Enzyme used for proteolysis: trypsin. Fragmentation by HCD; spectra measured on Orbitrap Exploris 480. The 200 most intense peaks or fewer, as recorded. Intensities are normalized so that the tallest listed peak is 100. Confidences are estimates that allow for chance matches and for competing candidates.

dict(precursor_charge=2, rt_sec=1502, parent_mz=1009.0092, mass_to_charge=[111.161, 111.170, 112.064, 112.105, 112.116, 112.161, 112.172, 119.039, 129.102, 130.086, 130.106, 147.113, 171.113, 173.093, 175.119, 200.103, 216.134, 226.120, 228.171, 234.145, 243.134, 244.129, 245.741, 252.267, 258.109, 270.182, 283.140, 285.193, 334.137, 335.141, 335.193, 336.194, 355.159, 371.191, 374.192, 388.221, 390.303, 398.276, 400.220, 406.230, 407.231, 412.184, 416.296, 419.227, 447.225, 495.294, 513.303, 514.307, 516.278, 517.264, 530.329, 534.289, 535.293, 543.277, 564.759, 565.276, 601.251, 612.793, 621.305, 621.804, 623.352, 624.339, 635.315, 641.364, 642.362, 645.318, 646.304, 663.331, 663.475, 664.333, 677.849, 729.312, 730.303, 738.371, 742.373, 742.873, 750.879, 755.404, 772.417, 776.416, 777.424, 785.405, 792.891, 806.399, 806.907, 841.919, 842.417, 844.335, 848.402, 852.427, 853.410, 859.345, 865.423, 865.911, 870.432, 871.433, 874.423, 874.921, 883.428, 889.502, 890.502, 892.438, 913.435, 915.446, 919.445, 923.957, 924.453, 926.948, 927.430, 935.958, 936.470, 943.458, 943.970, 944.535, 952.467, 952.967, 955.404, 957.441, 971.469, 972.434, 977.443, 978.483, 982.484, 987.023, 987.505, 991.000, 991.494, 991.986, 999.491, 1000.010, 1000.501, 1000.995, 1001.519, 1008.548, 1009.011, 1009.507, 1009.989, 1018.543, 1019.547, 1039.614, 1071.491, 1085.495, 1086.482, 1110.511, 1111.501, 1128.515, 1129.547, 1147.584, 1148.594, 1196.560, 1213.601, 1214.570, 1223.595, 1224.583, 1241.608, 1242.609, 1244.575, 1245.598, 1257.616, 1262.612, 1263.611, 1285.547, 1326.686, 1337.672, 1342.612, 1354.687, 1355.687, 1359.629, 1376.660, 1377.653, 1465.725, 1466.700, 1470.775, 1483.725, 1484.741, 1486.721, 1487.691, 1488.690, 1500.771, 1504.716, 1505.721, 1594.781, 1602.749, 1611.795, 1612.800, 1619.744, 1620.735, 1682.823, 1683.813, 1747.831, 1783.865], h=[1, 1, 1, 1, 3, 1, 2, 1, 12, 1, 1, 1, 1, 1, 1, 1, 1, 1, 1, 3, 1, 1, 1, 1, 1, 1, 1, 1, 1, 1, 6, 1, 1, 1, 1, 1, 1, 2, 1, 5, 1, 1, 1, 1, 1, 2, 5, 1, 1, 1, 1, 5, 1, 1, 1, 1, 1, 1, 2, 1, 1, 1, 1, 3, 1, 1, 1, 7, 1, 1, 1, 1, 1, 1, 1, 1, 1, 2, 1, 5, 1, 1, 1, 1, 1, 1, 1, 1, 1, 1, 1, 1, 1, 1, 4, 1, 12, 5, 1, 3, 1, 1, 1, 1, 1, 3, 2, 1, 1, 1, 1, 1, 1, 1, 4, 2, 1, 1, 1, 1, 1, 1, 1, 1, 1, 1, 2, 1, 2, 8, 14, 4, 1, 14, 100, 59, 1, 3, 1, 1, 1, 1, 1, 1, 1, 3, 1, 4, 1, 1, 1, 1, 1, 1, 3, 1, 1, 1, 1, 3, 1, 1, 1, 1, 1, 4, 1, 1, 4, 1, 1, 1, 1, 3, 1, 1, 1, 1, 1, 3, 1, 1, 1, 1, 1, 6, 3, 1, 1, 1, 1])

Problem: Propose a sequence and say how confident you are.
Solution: LGVKDQNDEELLEQATSK
Posterior probability: 99%

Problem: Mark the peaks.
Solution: 1009.011 (parent++), 1009.507 (parent++ M+1), 1000.501 (parent-NH3++), 874.423 (y15++), 129.102 (y1-H2O), 1000.010 (parent-H2O++), 663.331 (y6), 1619.744 (y14), 335.193 (y3), 534.289 (y5), 406.230 (y4), 874.921 (y15++ M+1), 513.303 (b5), 776.416 (y7), 1376.660 (y12), 1000.995 (parent-NH3++ M+1), 1147.584 (y10), 952.467 (y17++), 870.432 (b8), 1354.687 (b12), 923.957 (y16++), 1504.716 (y13), 889.502 (y8), 1262.612 (y11), 1241.608 (b11), 1018.543 (y9), 234.145 (y2), 641.364 (b6), 1128.515 (b10), 1483.725 (b13), 1620.735 (y14 M+1), 952.967 (y17++ M+1), 924.453 (y16++ M+1), 495.294 (b5-H2O), 621.305 (b11++), 398.276 (b4), 755.404 (b7), 1148.594 (y10 M+1), 228.171 (int. VK), 1377.653 (y12 M+1), 517.264 (y5-NH3), 865.911 (y15-NH3++), 147.113 (y1), 1611.795 (b14), 1487.691 (y13-NH3), 777.424 (y7 M+1), 1355.687 (b12 M+1), 1505.721 (y13 M+1), 806.399 (b14++), 1263.611 (y11 M+1), 664.333 (y6 M+1), 742.373 (b13++), 270.182 (b3), 841.919 (b15++), 1242.609 (b11 M+1), 516.278 (y5-H2O), 865.423 (y15-H2O++), 1488.690 (y13-NH3 M+1), 1682.823 (b15), 645.318 (y6-H2O), 171.113 (b2), 892.438 (b16++), 564.759 (b10++), 1224.583 (b11-NH3), 216.134 (y2-H2O), 1337.672 (b12-NH3), 890.502 (y8 M+1), 943.458 (y17-H2O++), 1111.501 (b10-NH3), 677.849 (b12++), 806.907 (b14++ M+1), 285.193 (int. GVK), 535.293 (y5 M+1), 1019.547 (y9 M+1), 514.307 (b5 M+1), 1213.601 (a11), 926.948 (b17-H2O++), 646.304 (y6-NH3), 623.352 (b6-H2O), 871.433 (b8 M+1), 407.231 (y4 M+1), 1747.831 (y15), 852.427 (b8-H2O), 1223.595 (b11-H2O), 1326.686 (a12), 258.109 (int. EQ), 1110.511 (b10-H2O), 742.873 (b13++ M+1), 388.221 (y4-H2O), 1612.800 (b14 M+1), 1783.865 (b16), 853.410 (b8-NH3), 935.958 (b17++), 400.220 (int. GVKD), 624.339 (b6-NH3), 915.446 (y16-NH3++), 1683.813 (b15 M+1), 130.106 (y1-H2O M+1), 1465.725 (b13-H2O), 738.371 (b7-NH3), 642.362 (b6 M+1), 1466.700 (b13-NH3), 243.134 (int. EL), 1001.519 (y9-NH3), 842.417 (b15++ M+1), 371.191 (int. LEQ), 200.103 (int. QA), 244.129 (int. KD), 1245.598 (y11-NH3), 1359.629 (y12-NH3), 336.194 (y3 M+1), 612.793 (b11-NH3++), 130.086 (y1-NH3), 621.804 (b11++ M+1), 883.428 (b16-H2O++), 173.093 (int. AT)

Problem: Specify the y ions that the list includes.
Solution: y1, y2, y3, y4, y5, y6, y7, y8, y9, y10, y11, y12, y13, y14, y15, y16 and y17.

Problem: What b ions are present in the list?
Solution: b2, b3, b4, b5, b6, b7, b8, b10, b11, b12, b13, b14, b15, b16 and b17.

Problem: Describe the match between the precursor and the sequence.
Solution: Expected m/z 1009.0078; deviation +1.3 ppm.

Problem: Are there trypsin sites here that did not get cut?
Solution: 1 in total, after K4.